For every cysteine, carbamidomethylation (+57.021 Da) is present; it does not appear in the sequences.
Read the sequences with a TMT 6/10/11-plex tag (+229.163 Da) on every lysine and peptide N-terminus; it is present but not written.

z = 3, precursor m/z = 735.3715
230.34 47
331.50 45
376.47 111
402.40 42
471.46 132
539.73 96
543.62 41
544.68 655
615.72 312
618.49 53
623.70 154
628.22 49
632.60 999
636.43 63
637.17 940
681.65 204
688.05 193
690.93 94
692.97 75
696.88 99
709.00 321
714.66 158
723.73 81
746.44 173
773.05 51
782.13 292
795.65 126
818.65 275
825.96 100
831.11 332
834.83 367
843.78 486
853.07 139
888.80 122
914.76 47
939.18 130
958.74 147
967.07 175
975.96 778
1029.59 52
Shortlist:
* TASFS[Phospho]ESRADEVAPAK: 35%
* TAS[Phospho]FSESRADEVAPAK: 35%
* TASFSES[Phospho]RADEVAPAK: 25%
Positional isomers that this scan does not fully resolve.
From protein: ATP-citrate synthase (ACLY, P53396)
Position in protein: 453-468
Observed mass: 2203.093 Da
Identified fragments under the best match:
230.34 47 ?
331.50 45 b1
376.47 111 y1
402.40 42 b2
471.46 132 b3-H2O
539.73 96 b8-H3PO4(2+)
543.62 41 ?
544.68 655 y3
615.72 312 y4
618.49 53 b4-H2O
623.70 154 ?
628.22 49 y10-H2O(2+)
632.60 999 b10-H3PO4(2+)
636.43 63 b4
637.17 940 y10(2+)
681.65 204 b10(2+)
688.05 193 ?
690.93 94 ?
692.97 75 ?
696.88 99 ?
709.00 321 ?
714.66 158 y5
723.73 81 ?
746.44 173 ?
773.05 51 ?
782.13 292 b13-H3PO4(2+)
795.65 126 b12(2+)
818.65 275 ?
825.96 100 ?
831.11 332 b13(2+)
834.83 367 ?
843.78 486 y6
853.07 139 y14-H3PO4(2+)
888.80 122 y15-H3PO4(2+)
914.76 47 ?
939.18 130 ?
958.74 147 y7
967.07 175 ?
975.96 778 ?
1029.59 52 ?

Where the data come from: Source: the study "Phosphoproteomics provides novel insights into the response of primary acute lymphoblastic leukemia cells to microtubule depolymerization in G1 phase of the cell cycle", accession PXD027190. In terms of species, the sample is from Homo sapiens. Sample conditions: strain: ALL-5 primary acute lymphoblastic leukemia cells; material: cells (G1 phase, elutriated); health: acute lymphoblastic leukemia; medium: Iscove's Modified Dulbecco's Medium with supplements; extract: phosphopeptide enriched (TiO2 and Fe-NTA). The digestion used trypsin. The data come from Orbitrap Fusion Lumos. MS2 resolution: low (0.5 m/z tolerance).